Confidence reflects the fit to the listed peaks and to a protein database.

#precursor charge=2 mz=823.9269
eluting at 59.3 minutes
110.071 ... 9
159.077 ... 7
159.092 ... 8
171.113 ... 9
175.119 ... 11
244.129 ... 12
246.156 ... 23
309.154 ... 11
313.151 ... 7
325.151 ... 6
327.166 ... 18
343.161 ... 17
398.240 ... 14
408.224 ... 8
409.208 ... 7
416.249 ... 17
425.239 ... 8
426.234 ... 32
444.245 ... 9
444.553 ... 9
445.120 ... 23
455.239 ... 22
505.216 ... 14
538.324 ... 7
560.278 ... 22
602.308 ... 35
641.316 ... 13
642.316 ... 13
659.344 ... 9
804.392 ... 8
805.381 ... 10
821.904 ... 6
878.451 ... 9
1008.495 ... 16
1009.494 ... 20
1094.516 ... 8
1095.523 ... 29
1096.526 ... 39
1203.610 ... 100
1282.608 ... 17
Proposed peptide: GLSSVPEVAEVETTTK - tentative, 60%; alternatively none of these - tentative, 40%
Peak annotations: {"y11": 1203.610, "y11++": 602.308, "b5-H2O": 426.234, "b4-H2O": 327.166, "a5": 416.249, "b2": 171.113, "y8": 878.451, "b5": 444.245, "VPEV internal": 425.239}

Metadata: The biological material was derived from Rattus norvegicus. The sample: strain: Sprague-Dawley; material: primary hippocampal neurons; extract: streptavidin pull-down of biotinylated proteins. Cleaved with trypsin. Fragmented by HCD.